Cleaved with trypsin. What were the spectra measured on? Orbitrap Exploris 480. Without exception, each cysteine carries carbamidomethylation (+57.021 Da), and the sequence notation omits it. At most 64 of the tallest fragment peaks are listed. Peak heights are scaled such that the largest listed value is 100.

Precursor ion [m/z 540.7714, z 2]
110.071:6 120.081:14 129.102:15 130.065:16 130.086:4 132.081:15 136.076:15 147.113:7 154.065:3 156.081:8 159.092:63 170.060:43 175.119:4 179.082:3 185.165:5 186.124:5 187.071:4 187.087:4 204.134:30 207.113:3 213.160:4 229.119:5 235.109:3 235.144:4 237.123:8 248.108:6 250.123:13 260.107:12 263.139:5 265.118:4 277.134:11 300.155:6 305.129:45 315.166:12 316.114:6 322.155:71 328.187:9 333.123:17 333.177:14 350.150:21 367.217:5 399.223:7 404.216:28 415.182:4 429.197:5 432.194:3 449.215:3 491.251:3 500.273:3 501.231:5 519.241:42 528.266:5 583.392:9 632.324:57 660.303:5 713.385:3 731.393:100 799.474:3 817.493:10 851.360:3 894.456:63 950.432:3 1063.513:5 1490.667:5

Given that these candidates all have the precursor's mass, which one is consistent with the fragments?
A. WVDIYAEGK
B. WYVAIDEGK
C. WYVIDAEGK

The answer is C.

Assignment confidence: 99%
Fragment assignments:
147.113: y1
204.134: y2
333.177: y3
404.216: y4
519.241: y5
632.324: y6
731.393: y7
894.456: y8
350.150: b2
449.215: b3
129.102: y1-H2O
130.086: y1-NH3
186.124: y2-H2O
315.166: y3-H2O
501.231: y5-H2O
713.385: y7-H2O
322.155: a2
185.165: int. VI-CO
187.071: int. DA
213.160: int. VI
229.119: int. ID
235.144: int. YV-CO
263.139: int. YV
300.155: int. IDA
316.114: int. DAE
328.187: int. VID
399.223: int. VIDA
429.197: int. IDAE
491.251: int. YVID
136.076: Y immonium
159.092: W immonium